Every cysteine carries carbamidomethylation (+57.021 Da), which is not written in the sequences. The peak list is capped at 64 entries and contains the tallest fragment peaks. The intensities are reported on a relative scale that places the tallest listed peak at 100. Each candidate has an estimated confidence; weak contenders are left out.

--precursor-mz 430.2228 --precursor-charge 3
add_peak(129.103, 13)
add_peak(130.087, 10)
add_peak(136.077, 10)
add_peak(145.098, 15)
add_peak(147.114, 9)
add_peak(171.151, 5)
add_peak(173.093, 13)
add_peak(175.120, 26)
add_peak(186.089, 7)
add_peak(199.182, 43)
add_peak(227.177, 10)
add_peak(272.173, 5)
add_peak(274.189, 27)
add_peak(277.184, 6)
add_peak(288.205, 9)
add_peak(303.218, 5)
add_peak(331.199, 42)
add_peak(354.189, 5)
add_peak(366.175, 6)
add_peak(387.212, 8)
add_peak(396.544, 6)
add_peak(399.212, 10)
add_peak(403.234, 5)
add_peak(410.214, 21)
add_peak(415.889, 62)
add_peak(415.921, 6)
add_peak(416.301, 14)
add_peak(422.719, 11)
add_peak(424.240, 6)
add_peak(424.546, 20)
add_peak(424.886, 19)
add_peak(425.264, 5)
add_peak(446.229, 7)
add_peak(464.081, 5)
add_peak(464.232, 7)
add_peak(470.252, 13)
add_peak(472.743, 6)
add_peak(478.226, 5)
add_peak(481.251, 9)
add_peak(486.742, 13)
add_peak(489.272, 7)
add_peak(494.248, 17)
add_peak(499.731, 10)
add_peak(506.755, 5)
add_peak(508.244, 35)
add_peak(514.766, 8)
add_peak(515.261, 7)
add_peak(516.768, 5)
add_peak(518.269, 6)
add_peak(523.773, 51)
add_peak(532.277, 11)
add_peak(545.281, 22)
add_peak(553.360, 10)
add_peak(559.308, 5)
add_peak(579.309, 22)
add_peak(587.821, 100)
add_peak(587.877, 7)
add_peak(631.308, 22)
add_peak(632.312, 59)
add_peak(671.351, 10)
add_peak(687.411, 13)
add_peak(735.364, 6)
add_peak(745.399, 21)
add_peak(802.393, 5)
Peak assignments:
y1 +R: 175.120
y2 +V: 274.189
y3 +E: 403.234
y4 +E: 532.277
y6(2+) +MR: 410.214
y8(2+) +AA: 481.251
y9(2+) +A: 516.768
y10(2+) +G: 545.281
b4: 399.212
b5 +A: 470.252
b9(2+): 508.244
y5-NH3: 671.351
y6-NH3: 802.393
b9-NH3(2+): 499.731
p-NH3(3+): 424.546
Leading candidate: [+43.0058]-RGAAAMREEVR (confidence 75%)
Precursor neutral mass: 1287.647 Da

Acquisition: Protein digestion was performed with trypsin. Fragmentation was carried out by HCD, with Orbitrap Exploris 480 as the instrument.